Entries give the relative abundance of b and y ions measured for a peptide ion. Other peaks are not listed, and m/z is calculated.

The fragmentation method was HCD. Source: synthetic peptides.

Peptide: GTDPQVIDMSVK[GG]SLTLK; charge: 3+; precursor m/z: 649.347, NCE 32
147.11 (36) = y1;
159.08 (30) = b2;
260.20 (23) = y2;
274.10 (12) = b3;
361.24 (34) = y3;
402.25 (17) = y6^2+;
451.79 (21) = y7^2+;
474.33 (15) = y4;
495.30 (20) = y8^2+;
560.82 (28) = y9^2+;
561.36 (77) = y5;
598.28 (17) = b6;
618.34 (19) = y10^2+;
674.88 (11) = y11^2+;
724.41 (8) = y12^2+;
803.50 (100) = y6;
836.97 (76) = y14^2+;
894.48 (13) = y15^2+;
902.57 (37) = y7;
989.60 (57) = y8;
1120.64 (37) = y9;
1235.67 (68) = y10;
1348.75 (58) = y11;
1447.82 (29) = y12

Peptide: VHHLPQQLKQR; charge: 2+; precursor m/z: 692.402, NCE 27
175.12 (3) = y1;
237.13 (29) = b2;
303.18 (2) = y2;
374.19 (39) = b3;
431.27 (2) = y3;
449.27 (2) = y7^2+;
487.28 (34) = b4;
505.81 (1) = y8^2+;
574.34 (96) = y9^2+;
642.87 (26) = y10^2+;
800.47 (2) = y6;
897.53 (100) = y7;
953.53 (1) = b8;
1010.61 (31) = y8;
1081.63 (2) = b9;
1147.67 (32) = y9

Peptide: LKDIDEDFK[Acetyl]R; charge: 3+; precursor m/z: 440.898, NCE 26
175.12 (30) = y1;
242.19 (15) = b2;
246.65 (33) = y3^2+;
293.17 (17) = b5^2+;
304.16 (10) = y4^2+;
345.22 (73) = y2;
357.21 (19) = b3;
357.69 (7) = b6^2+;
415.20 (3) = b7^2+;
470.30 (8) = b4;
492.29 (100) = y3;
585.32 (33) = b5;
604.30 (32) = y9^2+;
607.32 (82) = y4;
714.37 (4) = b6;
736.36 (24) = y5;
829.39 (20) = b7;
851.39 (9) = y6

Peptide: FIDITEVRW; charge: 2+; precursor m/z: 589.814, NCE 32
205.10 (6) = y1;
261.16 (13) = b2;
361.20 (2) = y2;
376.19 (22) = b3;
460.27 (12) = y3;
589.31 (15) = y4;
590.32 (6) = b5;
690.36 (36) = y5;
803.44 (23) = y6;
918.47 (100) = y7;
1031.55 (7) = y8

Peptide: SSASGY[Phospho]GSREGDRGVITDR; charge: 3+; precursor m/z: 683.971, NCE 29
175.07 (12) = b2;
175.12 (52) = y1;
246.11 (5) = b3;
408.74 (47) = y7^2+;
494.76 (29) = y9^2+;
559.28 (4) = y10^2+;
660.37 (9) = y6;
695.77 (5) = b13^2+;
709.36 (7) = y13^2+;
773.82 (9) = b15^2+;
830.88 (8) = y14^2+;
859.39 (16) = y15^2+;
902.90 (26) = y16^2+;
938.40 (100) = b18^2+;
1062.39 (11) = b10;
1234.44 (16) = b12

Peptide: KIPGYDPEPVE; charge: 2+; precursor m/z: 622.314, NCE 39
148.06 (51) = y1;
242.19 (21) = b2;
247.13 (33) = y2;
337.68 (2) = b6^2+;
339.24 (4) = b3;
344.18 (100) = y3;
386.21 (4) = b7^2+;
499.25 (2) = b9^2+;
559.32 (4) = b5;
570.28 (9) = y5;
674.35 (39) = b6;
771.40 (4) = b7;
900.45 (60) = b8;
1002.44 (7) = y9

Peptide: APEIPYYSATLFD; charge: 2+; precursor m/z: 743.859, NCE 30
134.04 (6) = y1;
169.10 (8) = b2;
281.11 (100) = y2;
298.14 (32) = b3;
394.20 (4) = y3;
411.22 (27) = b4;
508.28 (2) = b5;
671.34 (9) = b6;
834.40 (19) = b7;
921.44 (9) = b8;
992.47 (13) = b9;
1076.49 (21) = y9;
1093.52 (19) = b10;
1189.58 (5) = y10;
1206.60 (9) = b11